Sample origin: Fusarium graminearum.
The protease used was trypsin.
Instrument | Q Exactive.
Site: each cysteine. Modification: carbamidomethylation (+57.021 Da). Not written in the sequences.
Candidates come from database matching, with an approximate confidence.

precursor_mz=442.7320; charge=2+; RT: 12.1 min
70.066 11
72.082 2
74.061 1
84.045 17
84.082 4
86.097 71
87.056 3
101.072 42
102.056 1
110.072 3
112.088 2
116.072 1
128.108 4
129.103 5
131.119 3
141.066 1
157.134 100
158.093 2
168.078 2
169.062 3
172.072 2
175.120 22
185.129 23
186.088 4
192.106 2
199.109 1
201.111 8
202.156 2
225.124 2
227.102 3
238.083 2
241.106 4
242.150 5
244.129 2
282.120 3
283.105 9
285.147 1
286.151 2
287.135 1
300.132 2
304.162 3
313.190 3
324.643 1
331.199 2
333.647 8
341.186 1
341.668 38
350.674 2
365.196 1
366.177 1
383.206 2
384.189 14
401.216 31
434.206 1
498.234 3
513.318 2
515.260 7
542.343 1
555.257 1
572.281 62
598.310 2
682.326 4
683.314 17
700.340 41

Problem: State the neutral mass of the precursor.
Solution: In daltons, 883.449, from (m/z − 1.00728) × 2.

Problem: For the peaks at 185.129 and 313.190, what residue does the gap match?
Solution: Observed difference: 128.061. Matching residue: glutamine (Q). Residue mass: 128.059.

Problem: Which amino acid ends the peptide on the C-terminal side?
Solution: R, arginine.

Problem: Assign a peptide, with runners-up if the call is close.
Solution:
1. ALQGNPER, near certain

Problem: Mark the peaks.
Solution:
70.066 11 Imm-P
72.082 2 ?
74.061 1 ?
84.045 17 Imm-E-H2O
84.082 4 ?
86.097 71 Imm-L/I
87.056 3 Imm-N
101.072 42 Imm-Q
102.056 1 Imm-E
110.072 3 ?
112.088 2 Imm-R-NH3
116.072 1 ?
128.108 4 ?
129.103 5 ?
131.119 3 ?
141.066 1 ?
157.134 100 a2+
158.093 2 y1-NH3+
168.078 2 ?
169.062 3 ?
172.072 2 internal GN
175.120 22 y1+
185.129 23 b2+
186.088 4 internal QG
192.106 2 ?
199.109 1 internal PE-CO
201.111 8 ?
202.156 2 ?
225.124 2 ?
227.102 3 internal PE
238.083 2 ?
241.106 4 ?
242.150 5 internal LQ
244.129 2 ?
282.120 3 ?
283.105 9 ?
285.147 1 ?
286.151 2 y2-H2O+
287.135 1 y2-NH3+
300.132 2 internal QGN
304.162 3 y2+
313.190 3 b3+
324.643 1 ?
331.199 2 ?
333.647 8 ?
341.186 1 ?
341.668 38 y6-H2O++
350.674 2 y6++
365.196 1 ?
366.177 1 ?
383.206 2 y3-H2O+
384.189 14 y3-NH3+
401.216 31 y3+
434.206 1 ?
498.234 3 y4-NH3+
513.318 2 ?
515.260 7 y4+
542.343 1 ?
555.257 1 y5-NH3+
572.281 62 y5+
598.310 2 ?
682.326 4 y6-H2O+
683.314 17 y6-NH3+
700.340 41 y6+

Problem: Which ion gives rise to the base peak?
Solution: The ion a2+ gives the peak at m/z 157.134; it corresponds to the first 2 residues (AL), charge 1+, minus CO.